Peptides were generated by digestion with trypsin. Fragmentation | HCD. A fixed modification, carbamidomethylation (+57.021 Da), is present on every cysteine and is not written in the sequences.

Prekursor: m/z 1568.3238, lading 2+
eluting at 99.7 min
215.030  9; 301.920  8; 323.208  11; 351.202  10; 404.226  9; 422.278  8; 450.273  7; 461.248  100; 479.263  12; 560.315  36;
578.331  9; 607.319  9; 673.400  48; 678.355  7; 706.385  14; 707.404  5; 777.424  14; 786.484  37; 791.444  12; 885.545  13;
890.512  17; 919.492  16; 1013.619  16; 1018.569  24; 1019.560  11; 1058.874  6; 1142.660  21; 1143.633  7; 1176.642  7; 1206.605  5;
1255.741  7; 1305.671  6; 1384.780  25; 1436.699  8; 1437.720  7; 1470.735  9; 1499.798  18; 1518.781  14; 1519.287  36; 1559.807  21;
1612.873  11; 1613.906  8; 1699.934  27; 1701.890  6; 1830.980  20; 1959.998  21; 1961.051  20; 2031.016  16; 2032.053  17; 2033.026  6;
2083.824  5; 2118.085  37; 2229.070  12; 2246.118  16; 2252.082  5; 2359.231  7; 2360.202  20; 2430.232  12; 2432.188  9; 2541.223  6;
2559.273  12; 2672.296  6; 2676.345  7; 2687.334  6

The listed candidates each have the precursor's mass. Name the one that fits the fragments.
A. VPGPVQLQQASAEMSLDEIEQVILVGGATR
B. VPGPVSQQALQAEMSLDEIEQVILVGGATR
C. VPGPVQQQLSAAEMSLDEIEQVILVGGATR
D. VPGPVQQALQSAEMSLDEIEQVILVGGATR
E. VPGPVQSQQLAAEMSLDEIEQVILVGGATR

Pick D, VPGPVQQALQSAEMSLDEIEQVILVGGATR.

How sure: confident, 99%
Peak annotations: 323.208 = a4, 351.202 = b4, 404.226 = y4, 422.278 = a5, 450.273 = b5, 461.248 = y5, 479.263 = int(PGPVQ), 560.315 = y6, 578.331 = b6, 607.319 = int(PGPVQQ), 673.400 = y7, 706.385 = b7, 777.424 = b8, 786.484 = y8, 885.545 = y9, 890.512 = b9, 1013.619 = y10, 1018.569 = b10, 1142.660 = y11, 1176.642 = b12, 1206.605 = y23-H2O^2, 1255.741 = y12, 1305.671 = b13, 1384.780 = y13, 1436.699 = b14, 1499.798 = y14, 1518.781 = y29^2, 1519.287 = y29^2 13C, 1559.807 = precursor-NH3^2, 1612.873 = y15, 1699.934 = y16, 1830.980 = y17, 1959.998 = y18, 2031.016 = y19, 2118.085 = y20, 2229.070 = y21-NH3, 2246.118 = y21, 2359.231 = y22, 2430.232 = y23, 2559.273 = b24-NH3